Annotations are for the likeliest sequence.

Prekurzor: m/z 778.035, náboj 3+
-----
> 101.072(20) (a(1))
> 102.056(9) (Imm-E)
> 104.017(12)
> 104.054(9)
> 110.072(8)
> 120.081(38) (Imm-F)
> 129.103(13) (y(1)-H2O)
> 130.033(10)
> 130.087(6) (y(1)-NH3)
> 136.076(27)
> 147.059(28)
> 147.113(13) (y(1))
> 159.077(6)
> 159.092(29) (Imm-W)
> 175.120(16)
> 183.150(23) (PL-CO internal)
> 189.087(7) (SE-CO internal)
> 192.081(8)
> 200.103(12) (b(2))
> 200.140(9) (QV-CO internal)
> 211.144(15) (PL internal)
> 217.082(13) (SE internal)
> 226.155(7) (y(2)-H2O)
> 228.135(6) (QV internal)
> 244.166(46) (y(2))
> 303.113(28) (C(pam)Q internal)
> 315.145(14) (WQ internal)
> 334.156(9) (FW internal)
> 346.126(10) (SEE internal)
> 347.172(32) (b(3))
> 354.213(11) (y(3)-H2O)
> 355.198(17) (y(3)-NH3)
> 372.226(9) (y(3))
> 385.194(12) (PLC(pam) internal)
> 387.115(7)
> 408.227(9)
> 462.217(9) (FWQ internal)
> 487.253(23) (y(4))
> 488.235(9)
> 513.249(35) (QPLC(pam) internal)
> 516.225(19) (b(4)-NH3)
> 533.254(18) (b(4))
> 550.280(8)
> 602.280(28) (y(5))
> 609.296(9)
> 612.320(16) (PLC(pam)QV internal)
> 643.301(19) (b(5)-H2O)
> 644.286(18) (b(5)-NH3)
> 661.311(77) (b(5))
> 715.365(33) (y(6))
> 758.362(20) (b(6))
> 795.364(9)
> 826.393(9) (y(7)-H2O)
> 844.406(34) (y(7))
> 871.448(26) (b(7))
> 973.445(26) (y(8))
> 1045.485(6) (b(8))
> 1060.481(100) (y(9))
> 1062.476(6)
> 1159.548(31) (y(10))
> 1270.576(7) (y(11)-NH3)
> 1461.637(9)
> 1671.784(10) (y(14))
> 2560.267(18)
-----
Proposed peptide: QAFWQPLC(pam)QVSEELDDQPK
How sure: 90%
PTMs: propionamide on C8 | Formula: C103H154N26O34S | Calculated monoisotopic mass: 2331.0841 Da | Share of listed intensity explained: 82% | Neutral mass: 2331.083 Da

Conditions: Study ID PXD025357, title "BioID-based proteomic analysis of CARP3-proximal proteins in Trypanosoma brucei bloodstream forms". Source species: Trypanosoma brucei. Recorded for this sample: material: cells; time: bloodstream form. The proteins underwent trypsin digestion. For these measurements the instrument was Q Exactive. Note that fragments of known charge are reported as if singly charged.